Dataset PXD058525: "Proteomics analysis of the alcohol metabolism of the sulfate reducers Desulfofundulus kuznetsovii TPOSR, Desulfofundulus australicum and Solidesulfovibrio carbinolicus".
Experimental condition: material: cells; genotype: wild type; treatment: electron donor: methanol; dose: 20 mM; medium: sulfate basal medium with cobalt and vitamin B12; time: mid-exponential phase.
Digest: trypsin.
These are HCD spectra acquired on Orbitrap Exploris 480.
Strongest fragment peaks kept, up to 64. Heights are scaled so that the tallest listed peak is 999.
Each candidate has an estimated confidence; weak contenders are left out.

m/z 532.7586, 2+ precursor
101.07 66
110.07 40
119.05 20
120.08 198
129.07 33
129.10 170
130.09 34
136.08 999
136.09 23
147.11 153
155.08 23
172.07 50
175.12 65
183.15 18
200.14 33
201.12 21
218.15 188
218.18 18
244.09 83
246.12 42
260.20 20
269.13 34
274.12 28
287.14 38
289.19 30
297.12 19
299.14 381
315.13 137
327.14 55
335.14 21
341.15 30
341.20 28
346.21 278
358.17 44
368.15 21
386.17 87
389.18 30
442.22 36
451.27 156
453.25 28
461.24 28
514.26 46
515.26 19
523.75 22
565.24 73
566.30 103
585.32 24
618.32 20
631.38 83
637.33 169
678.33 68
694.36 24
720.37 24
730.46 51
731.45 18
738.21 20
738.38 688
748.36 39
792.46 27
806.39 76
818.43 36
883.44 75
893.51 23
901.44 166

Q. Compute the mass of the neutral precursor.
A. 1063.503 Da [(m/z − 1.00728) × 2].

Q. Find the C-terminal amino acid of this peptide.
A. R = arginine.

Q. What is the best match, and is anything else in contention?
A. {"YYTADYLR": "secure"}

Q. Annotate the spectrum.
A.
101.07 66 ?
110.07 40 ?
119.05 20 ?
120.08 198 ?
129.07 33 ?
129.10 170 ?
130.09 34 ?
136.08 999 imm(Y)
136.09 23 ?
147.11 153 ?
155.08 23 ?
172.07 50 ?
175.12 65 y1
183.15 18 ?
200.14 33 ?
201.12 21 ?
218.15 188 ?
218.18 18 ?
244.09 83 ?
246.12 42 ?
260.20 20 ?
269.13 34 ?
274.12 28 ?
287.14 38 ?
289.19 30 ?
297.12 19 ?
299.14 381 a2
315.13 137 ?
327.14 55 b2
335.14 21 ?
341.15 30 ?
341.20 28 ?
346.21 278 ?
358.17 44 ?
368.15 21 ?
386.17 87 ?
389.18 30 ?
442.22 36 y7-18^2
451.27 156 y3
453.25 28 ?
461.24 28 ?
514.26 46 ?
515.26 19 ?
523.75 22 p-18^2
565.24 73 ?
566.30 103 y4
585.32 24 ?
618.32 20 ?
631.38 83 ?
637.33 169 y5
678.33 68 ?
694.36 24 ?
720.37 24 y6-18
730.46 51 ?
731.45 18 ?
738.21 20 ?
738.38 688 y6
748.36 39 ?
792.46 27 ?
806.39 76 ?
818.43 36 ?
883.44 75 y7-18
893.51 23 ?
901.44 166 y7

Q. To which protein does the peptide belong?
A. Dissimilatory-type sulfite reductase subunit alpha (dsrA, A0A4P6I528, Solidesulfovibrio carbinolicus), residues 109 to 116.

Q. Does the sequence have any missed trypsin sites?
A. Zero missed sites.